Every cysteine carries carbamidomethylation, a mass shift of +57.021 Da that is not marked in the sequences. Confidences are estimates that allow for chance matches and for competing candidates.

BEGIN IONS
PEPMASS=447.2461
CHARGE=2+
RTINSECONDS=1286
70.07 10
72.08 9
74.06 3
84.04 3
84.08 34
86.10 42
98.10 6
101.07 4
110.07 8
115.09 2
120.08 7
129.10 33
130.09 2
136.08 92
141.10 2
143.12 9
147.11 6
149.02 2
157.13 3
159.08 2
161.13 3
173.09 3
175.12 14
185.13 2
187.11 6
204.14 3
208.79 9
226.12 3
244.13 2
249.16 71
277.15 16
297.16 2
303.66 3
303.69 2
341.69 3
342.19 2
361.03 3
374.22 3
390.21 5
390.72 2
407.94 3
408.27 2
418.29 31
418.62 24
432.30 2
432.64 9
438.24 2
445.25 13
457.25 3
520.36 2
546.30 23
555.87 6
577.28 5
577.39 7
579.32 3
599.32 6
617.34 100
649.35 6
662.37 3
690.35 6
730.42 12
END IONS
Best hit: YLATAQAR
Confidence: high
Formula: C39H64N12O12
Precursor error: +1.1 ppm
Intensity explained: 59%
Bonds covered: 6 of 7
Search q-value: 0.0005
Measured neutral mass: 892.478 Da
Residues whose order the peaks leave open: Q6-A7
Peak annotations:
mz,ion
617.34,y6
136.08,imm Y
249.16,a2
86.10,imm L/I
546.30,y5
277.15,b2
175.12,y1
445.25,y4
730.42,y7
599.32,y6-H2O
101.07,imm Q
74.06,imm T
84.04,imm Q-NH3
157.13,int(LA-CO)
374.22,y3
226.12,int(ATA-H2O)
173.09,int(AT)
244.13,int(ATA)
438.24,p-H2O^2
185.13,int(LA)

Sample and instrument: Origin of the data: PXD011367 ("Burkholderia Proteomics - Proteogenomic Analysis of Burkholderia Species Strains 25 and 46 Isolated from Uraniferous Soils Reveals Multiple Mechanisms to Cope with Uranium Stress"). Sample species: Burkholderia sp. H5.7(2011). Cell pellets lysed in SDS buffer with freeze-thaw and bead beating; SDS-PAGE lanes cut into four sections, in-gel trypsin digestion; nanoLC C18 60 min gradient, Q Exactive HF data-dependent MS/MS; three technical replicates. Experimental condition: strain: SRS-46; genome: SAMN08567954; material: cells; treatment: uranyl nitrate; dose: 1000 µM uranium; time: 1 day; medium: 4 M medium with 0.04% yeast extract. enzyme=trypsin.